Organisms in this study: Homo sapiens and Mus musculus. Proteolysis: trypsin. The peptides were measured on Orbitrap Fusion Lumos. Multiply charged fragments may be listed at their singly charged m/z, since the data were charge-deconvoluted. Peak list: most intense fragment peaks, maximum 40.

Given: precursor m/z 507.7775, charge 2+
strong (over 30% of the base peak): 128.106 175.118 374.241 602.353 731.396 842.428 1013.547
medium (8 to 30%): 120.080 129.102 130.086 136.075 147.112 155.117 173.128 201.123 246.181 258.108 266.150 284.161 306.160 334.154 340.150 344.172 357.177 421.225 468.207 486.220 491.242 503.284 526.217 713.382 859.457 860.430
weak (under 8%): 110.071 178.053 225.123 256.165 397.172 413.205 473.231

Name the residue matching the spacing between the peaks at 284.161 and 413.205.
The difference is 129.044, which corresponds to glutamate (E), residue mass 129.043.

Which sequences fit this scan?
[+42.0106]-LQEVEGAVK
Match confidence: 85%
Alternative assignments: none

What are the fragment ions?
a(1) at 128.106 | y(1)-H2O at 129.102 | y(1)-NH3 at 130.086 | y(1) at 147.112 | y(2) at 246.181 | a(2) at 256.165 | internal QE at 258.108 | b(2)-H2O at 266.150 | b(2) at 284.161 | internal QEV at 357.177 | y(4) at 374.241 | b(3) at 413.205 | y(8)-H2O++ at 421.225 | internal QEVE at 486.220 | y(5) at 503.284 | y(6) at 602.353 | y(7)-H2O at 713.382 | y(7) at 731.396 | y(8)-NH3 at 842.428 | y(8) at 859.457

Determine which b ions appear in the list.
b2 and b3.

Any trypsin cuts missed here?
Zero missed sites.

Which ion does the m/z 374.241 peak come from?
The ion observed at m/z 374.241 is y(4). It represents the last 4 residues (GAVK), charge 1+.

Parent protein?
Myosin-11 (Myh11, O08638, Mus musculus), residues 1801 to 1809.